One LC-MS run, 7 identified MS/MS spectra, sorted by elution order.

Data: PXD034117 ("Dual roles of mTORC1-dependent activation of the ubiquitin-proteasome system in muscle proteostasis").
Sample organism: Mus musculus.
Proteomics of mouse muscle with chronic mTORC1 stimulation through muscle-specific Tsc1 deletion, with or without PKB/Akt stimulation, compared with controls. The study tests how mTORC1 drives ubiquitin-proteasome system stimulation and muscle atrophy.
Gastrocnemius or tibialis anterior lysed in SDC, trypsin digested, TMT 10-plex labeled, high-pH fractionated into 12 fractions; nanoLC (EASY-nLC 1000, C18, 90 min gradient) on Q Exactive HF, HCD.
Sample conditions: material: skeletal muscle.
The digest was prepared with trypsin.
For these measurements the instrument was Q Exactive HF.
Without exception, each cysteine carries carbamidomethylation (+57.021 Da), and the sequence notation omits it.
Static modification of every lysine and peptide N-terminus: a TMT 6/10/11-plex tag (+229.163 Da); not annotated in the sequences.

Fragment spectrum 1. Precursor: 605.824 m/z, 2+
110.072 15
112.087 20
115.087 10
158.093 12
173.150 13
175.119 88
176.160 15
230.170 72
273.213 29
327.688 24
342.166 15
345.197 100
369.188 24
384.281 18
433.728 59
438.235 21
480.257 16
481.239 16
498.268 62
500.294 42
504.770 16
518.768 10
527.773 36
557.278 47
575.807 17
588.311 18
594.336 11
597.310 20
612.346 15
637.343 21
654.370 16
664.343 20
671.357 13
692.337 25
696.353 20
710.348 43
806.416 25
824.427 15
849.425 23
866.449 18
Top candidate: DPDRPPER (prob. 95%)
Peak labels: 112.087: immonium R-NH3, 158.093: y1-NH3, 175.119: y1, 230.170: whole tag, 327.688: y5^2, 345.197: b1, 369.188: internal-PDR, 433.728: y7^2, 480.257: y4-H2O, 481.239: y4-NH3, 498.268: y4, 518.768: b7^2, 557.278: b3, 597.310: parent-NH3^2, 637.343: y5-NH3, 654.370: y5, 692.337: internal-PDRPPE, 696.353: b4-NH3, 849.425: y7-NH3, 866.449: y7

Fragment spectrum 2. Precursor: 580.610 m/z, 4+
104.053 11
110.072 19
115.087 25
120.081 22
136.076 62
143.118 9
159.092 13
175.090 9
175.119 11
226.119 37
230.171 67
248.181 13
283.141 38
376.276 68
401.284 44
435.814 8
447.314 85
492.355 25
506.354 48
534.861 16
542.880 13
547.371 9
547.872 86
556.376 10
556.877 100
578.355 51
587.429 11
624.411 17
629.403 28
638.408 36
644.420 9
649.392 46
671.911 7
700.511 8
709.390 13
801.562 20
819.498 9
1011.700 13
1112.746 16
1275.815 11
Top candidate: KLTPITYPQGLAMAK (prob. 99%)
Peak labels: 104.053: immonium M, 136.076: immonium Y, 226.119: internal-PQ, 230.171: whole tag, 283.141: internal-PQG, 376.276: y1, 401.284: b3^2, 447.314: y2, 506.354: b5^2, 547.872: b6-H2O^2, 556.877: b6^2, 578.355: y3, 587.429: b1, 629.403: b7-H2O^2, 638.408: b7^2, 649.392: y4, 700.511: b2, 801.562: b3, 819.498: y6, 1011.700: b5, 1112.746: b6, 1275.815: b7

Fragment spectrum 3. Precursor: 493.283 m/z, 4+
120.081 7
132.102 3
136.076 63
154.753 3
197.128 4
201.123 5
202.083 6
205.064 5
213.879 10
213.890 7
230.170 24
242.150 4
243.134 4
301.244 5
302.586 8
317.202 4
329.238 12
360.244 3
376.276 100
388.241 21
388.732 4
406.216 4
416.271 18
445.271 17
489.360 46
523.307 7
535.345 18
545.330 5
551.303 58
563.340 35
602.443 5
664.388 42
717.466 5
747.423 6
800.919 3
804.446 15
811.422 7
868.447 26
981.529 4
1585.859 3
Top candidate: SAYLM(ox)GLNSADLLK (prob. 99%)
Peak labels: 136.076: immonium Y, 202.083: internal-NS, 205.064: internal-M(ox)G, 230.170: whole tag, 317.202: b1, 360.244: a2, 376.276: y1, 388.241: b2, 489.360: y2, 523.307: a3, 551.303: b3, 602.443: y3, 664.388: b4, 717.466: y4, 747.423: b5-CH4SO, 804.446: b6-CH4SO, 811.422: b5, 868.447: b6, 981.529: b7

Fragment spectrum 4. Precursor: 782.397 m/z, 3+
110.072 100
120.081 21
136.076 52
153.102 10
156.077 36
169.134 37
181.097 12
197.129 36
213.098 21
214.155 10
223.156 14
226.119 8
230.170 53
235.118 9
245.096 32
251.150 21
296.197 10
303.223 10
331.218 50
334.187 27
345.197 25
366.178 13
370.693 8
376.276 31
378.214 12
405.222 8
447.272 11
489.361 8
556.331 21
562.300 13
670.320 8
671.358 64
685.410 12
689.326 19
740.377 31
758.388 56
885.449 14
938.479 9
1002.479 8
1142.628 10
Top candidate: TPQDSPM(ox)YPVVPVHLDGTF (prob. 90%)
Peak labels: 110.072: immonium H, 120.081: immonium F, 136.076: immonium Y, 169.134: internal-PV-CO, 197.129: internal-PV, 223.156: internal-HL-CO, 226.119: internal-PQ, 230.170: whole tag, 245.096: internal-PM(ox), 251.150: internal-HL, 296.197: internal-PVV, 303.223: a1, 331.218: b1, 334.187: internal-PVH, 366.178: internal-HLD, 447.272: internal-PVHL, 556.331: b3, 562.300: internal-PVHLD, 671.358: b4, 689.326: y6, 740.377: b5-H2O, 758.388: b5, 885.449: y8, 938.479: b7-CH4SO, 1002.479: b7

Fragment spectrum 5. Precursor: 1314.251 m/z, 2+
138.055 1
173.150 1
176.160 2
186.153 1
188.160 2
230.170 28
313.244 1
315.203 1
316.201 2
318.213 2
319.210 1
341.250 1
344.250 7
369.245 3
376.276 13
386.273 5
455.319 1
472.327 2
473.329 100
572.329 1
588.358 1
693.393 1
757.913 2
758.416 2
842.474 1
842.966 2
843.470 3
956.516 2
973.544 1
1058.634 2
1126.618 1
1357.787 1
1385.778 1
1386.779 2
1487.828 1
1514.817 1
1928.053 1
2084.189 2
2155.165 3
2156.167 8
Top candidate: RPFTQNLGLEELGIELDPK (prob. 90%)
Peak labels: 230.170: whole tag, 376.276: y1, 386.273: b1, 455.319: y2-H2O, 473.329: y2, 588.358: y3, 693.393: b10^2, 757.913: b11^2, 758.416: b11^2 iso1, 842.474: b5-NH3, 842.966: b13^2, 843.470: b13^2 iso1, 956.516: b6-NH3, 973.544: b6, 1126.618: b18^2, 1357.787: a10, 1385.778: b10, 1386.779: b10 iso1, 1514.817: b11, 2155.165: b17, 2156.167: b17 iso1

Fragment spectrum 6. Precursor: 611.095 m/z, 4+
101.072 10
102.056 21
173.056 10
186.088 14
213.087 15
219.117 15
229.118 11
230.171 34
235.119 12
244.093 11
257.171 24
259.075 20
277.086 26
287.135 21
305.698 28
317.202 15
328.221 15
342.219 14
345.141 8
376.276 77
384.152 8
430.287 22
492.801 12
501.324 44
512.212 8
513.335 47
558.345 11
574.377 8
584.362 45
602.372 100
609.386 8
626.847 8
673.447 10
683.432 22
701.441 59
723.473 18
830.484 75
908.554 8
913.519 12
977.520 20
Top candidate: SIATVEM(ox)VIDGATGQLPHK (prob. 99%)
Peak labels: 101.072: immonium Q, 102.056: immonium E, 173.056: internal-DG, 186.088: internal-GQ, 229.118: internal-VE, 230.171: whole tag, 235.119: internal-PH, 244.093: internal-DGA, 257.171: y2^2, 259.075: internal-EM(ox)-H2O, 277.086: internal-EM(ox), 287.135: internal-TGQ, 305.698: y3^2, 317.202: b1, 345.141: internal-DGAT, 376.276: y1, 430.287: b2, 501.324: b3, 513.335: y2, 574.377: a4, 584.362: b4-H2O, 602.372: b4, 626.847: y10^2, 673.447: a5, 683.432: b5-H2O, 701.441: b5, 723.473: y4, 830.484: b6, 908.554: y6, 913.519: b7-CH4SO, 977.520: b7

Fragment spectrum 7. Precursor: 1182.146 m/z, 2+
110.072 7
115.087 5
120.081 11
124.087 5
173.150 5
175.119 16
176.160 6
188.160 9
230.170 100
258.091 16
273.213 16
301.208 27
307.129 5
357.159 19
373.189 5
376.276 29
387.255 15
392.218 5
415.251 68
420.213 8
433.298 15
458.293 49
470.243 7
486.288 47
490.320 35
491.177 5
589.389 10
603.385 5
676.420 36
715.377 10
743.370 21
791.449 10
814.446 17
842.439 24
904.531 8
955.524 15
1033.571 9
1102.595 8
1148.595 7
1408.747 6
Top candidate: ANAPCVIFIDELDSVGGK (prob. 99%)
Peak labels: 120.081: immonium F, 230.170: whole tag, 258.091: internal-PC, 273.213: a1, 301.208: b1, 357.159: internal-PCV, 373.189: internal-CVI, 376.276: y1, 387.255: a2, 415.251: b2, 433.298: y2, 458.293: a3, 470.243: internal-PCVI, 486.288: b3, 490.320: y3, 589.389: y4, 676.420: y5, 715.377: a5, 743.370: b5, 791.449: y6, 814.446: a6, 842.439: b6, 904.531: y7, 955.524: b7, 1033.571: y8, 1102.595: b8, 1148.595: y9, 1408.747: y11